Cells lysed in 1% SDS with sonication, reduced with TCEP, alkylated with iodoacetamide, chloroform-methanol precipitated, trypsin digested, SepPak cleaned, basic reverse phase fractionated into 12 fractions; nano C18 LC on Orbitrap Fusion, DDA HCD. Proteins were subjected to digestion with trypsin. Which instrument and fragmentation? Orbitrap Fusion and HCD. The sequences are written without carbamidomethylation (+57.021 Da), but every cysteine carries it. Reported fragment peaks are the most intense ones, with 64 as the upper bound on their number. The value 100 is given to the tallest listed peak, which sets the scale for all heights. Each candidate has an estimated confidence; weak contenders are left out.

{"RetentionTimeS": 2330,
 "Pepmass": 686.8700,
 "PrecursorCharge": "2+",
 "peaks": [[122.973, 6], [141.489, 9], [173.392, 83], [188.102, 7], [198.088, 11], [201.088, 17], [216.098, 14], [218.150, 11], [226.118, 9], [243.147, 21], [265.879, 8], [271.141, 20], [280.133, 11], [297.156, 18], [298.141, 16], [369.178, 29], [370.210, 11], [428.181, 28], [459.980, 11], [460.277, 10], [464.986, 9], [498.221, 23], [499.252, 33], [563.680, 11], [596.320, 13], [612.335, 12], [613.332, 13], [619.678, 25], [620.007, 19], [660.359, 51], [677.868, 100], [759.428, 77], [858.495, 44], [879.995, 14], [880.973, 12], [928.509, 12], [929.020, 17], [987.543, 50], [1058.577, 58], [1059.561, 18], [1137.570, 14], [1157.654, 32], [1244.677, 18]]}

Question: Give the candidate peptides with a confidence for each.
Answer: QSVAEVVAELQ(+0.98)AK
Confidence: highly likely, 95%
Alternatives: none

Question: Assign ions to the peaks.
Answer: a2 at 188.10; b2-H2O at 198.09; int AE at 201.09; b2 at 216.10; y2 at 218.15; b3-H2O at 297.16; b3-NH3 at 298.14; b4-NH3 at 369.18; y4 at 460.28; b5-NH3 at 498.22; y6 at 660.36; p-H2O(2+) at 677.87; y7 at 759.43; y8 at 858.50; y9 at 987.54; y10 at 1058.58; b11-H2O at 1137.57; y11 at 1157.65; y12 at 1244.68

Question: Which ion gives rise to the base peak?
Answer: The peak at m/z 677.868 is assigned to p-H2O(2+), which represents the whole peptide after loss of water.

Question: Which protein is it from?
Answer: Histidine--tRNA ligase (hisS, A0A0D8FTV4), residues 206 to 218.

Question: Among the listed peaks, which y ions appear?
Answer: y2, y4, y6, y7, y8, y9, y10, y11 and y12.